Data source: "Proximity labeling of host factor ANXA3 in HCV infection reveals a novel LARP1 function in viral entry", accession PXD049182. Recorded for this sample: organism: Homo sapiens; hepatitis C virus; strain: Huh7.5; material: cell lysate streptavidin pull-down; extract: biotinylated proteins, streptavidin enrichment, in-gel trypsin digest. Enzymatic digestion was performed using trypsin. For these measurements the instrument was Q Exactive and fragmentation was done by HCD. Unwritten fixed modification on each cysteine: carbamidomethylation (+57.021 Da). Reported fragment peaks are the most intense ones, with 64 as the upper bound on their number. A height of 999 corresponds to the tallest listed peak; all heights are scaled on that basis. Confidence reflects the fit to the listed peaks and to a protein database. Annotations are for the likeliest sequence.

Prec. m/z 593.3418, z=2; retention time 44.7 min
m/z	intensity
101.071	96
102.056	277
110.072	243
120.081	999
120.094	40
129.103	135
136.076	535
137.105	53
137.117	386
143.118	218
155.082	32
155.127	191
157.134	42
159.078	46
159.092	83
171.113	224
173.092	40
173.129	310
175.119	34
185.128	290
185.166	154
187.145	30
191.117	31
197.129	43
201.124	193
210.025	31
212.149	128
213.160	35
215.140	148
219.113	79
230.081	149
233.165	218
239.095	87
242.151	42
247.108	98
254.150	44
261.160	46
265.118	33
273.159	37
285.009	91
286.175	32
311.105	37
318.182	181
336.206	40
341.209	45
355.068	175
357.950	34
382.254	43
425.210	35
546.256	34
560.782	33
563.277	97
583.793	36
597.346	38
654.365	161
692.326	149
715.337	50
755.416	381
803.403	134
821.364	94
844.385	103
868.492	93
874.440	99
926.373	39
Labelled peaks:
155.127,y1
212.149,y2
382.254,y4
597.346,y7
654.365,y8
755.416,y9
868.492,y10
171.113,b2
318.182,b3
137.117,y1-H2O
143.118,a2
120.081,imm. F
Sequence: VAFITGGGTGLGK[+8.0142]
Estimated confidence: near certain, 99%
Runners-up: none in contention
Chemical formula: C47[13C]6H88N12[15N]2O16 | Theoretical neutral mass: 1184.6645 Da | Explained intensity: 37% | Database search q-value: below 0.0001